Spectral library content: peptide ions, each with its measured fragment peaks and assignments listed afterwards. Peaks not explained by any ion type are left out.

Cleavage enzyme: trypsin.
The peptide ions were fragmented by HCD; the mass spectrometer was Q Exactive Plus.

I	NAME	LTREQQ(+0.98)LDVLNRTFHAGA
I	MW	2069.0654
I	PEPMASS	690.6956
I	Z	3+
Peak	mass/charge	Rel. Int.	annotation
1	147.0757	116	y2
2	187.1429	109	a2
3	197.1277	68	b2-H2O
4	201.1221	124	int(LD-CO)
5	215.1374	135	b2
6	218.1125	86	y3
7	229.1174	64	int(LD)
8	355.1676	96	y4
9	493.2482	80	b8^2+
10	543.2984	133	y10^2+
11	628.3337	105	b5
12	684.6898	64	parent-H2O^3+
13	734.3984	64	b12^2+
14	784.9184	171	b13^2+
15	849.4525	95	b14-H2O^2+
16	858.4527	999	b14^2+
17	870.4609	62	b7
18	873.4292	104	y8
19	926.9811	238	b15^2+
20	985.4893	430	b8
21	1084.5592	85	b9
22	1085.5834	107	y10
Match confidence: very likely
Other contenders: LTREQ(+0.98)QLDVLNRTFHAGA, long shot